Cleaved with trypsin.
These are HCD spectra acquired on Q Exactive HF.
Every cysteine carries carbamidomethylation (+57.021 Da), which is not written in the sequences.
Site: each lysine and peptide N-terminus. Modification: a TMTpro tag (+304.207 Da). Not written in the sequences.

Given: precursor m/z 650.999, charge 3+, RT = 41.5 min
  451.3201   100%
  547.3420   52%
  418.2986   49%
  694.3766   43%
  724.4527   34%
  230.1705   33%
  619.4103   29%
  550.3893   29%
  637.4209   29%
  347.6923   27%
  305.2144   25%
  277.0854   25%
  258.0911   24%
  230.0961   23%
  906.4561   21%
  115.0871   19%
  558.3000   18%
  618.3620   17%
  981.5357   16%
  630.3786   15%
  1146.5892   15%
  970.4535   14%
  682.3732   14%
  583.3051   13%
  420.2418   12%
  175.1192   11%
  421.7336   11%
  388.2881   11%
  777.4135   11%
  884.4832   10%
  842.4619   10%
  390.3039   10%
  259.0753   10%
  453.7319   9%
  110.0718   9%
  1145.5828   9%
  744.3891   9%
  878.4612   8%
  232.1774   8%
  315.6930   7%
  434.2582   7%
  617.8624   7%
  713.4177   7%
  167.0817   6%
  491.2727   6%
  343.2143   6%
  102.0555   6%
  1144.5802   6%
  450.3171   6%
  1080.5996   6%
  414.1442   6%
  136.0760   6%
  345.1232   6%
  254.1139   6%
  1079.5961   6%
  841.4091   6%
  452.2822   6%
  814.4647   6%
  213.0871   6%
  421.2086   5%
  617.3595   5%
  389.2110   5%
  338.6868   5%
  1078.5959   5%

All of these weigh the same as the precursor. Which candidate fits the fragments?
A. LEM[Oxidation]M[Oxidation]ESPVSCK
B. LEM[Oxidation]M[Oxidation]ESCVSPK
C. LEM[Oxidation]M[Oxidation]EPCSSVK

Option C.

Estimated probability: 99%
What each peak is:
m/z 102.0555: Imm-E
m/z 230.0961: int PC-CO
m/z 258.0911: int PC
m/z 259.0753: int EM[Oxidation]-H2O
m/z 277.0854: int EM[Oxidation]
m/z 305.2144: intact tag
m/z 345.1232: int PCS
m/z 390.3039: a1
m/z 418.2986: b1
m/z 451.3201: y1
m/z 491.2727: y6++
m/z 547.3420: b2
m/z 550.3893: y2
m/z 619.4103: y3-H2O
m/z 630.3786: b3-CH4SO
m/z 637.4209: y3
m/z 694.3766: b3
m/z 724.4527: y4
m/z 777.4135: b4-CH4SO
m/z 841.4091: b4
m/z 884.4832: y5
m/z 906.4561: b5-CH4SO
m/z 970.4535: b5
m/z 981.5357: y6